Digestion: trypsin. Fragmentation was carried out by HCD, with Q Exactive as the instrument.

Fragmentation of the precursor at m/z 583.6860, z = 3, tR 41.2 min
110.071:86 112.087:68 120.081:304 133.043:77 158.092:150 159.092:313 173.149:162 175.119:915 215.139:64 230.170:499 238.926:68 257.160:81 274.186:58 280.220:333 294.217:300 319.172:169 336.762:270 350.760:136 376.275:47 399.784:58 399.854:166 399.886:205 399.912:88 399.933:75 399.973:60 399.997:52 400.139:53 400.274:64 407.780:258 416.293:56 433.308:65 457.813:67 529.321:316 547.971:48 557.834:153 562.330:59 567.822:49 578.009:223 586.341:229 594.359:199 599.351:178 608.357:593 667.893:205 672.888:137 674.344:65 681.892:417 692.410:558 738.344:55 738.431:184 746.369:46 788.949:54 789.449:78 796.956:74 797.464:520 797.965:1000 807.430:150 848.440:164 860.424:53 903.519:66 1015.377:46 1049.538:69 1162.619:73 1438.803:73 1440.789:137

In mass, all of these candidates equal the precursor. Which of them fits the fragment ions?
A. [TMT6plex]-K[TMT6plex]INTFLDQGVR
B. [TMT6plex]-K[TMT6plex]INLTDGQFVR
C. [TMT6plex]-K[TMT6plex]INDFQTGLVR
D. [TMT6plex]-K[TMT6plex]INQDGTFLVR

Answer: D
In terms of matched b and y ions, the counts are 8 for A, 8 for B, 9 for C and 14 for D.

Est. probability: 99%
Peak labels:
175.119 → y1
608.357 → b7++
692.410 → y6
230.170 → tag ion
681.892 → b8++
529.321 → b5++
120.081 → F immonium
294.217 → b1++
407.780 → b3++
578.009 → precursor-NH3+++
738.431 → b9++
599.351 → b7-H2O++
557.834 → b6++
807.430 → y7
158.092 → y1-NH3
672.888 → b8-H2O++
350.760 → b2++
257.160 → y2-NH3
1162.619 → y10
1049.538 → y9
112.087 → R-NH3 immonium
274.186 → y2